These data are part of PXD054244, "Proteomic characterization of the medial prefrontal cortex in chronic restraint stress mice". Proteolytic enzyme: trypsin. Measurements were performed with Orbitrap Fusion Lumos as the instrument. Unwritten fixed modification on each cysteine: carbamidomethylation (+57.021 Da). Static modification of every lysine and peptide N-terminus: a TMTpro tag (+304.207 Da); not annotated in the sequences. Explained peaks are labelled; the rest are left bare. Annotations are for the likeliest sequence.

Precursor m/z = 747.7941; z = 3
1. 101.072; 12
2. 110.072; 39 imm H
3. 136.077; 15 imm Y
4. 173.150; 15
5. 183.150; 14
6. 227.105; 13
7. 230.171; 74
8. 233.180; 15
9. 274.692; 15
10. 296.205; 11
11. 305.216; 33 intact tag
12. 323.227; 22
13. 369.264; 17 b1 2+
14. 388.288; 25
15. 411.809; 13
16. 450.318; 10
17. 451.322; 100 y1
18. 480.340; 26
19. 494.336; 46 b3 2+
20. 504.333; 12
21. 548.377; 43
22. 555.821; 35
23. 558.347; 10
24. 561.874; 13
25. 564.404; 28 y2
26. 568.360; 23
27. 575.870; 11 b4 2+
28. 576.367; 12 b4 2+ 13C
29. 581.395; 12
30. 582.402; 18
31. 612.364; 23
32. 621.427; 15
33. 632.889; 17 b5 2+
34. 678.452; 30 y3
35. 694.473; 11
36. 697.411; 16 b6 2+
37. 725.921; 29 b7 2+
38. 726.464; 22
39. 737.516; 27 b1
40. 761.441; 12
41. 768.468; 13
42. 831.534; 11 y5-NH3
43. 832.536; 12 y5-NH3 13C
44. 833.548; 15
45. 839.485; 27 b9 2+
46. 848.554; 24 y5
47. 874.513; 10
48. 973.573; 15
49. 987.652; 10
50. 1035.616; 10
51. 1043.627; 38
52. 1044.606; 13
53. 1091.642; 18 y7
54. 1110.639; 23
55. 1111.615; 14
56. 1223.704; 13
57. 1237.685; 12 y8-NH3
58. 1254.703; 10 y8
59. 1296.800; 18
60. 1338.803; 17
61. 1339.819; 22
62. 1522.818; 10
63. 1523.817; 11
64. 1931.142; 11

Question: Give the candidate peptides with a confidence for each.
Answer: KLHYNEGLNIK
Estimated probability: 99%

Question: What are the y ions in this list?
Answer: y1, y2, y3, y5, y7 and y8.

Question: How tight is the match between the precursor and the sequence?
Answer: Against the calculated m/z of 747.7894, the error is +6.3 ppm.

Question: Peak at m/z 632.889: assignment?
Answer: Ion: b5 2+. m/z: 632.889. Corresponds to the first 5 residues (KLHYN), charge 2+.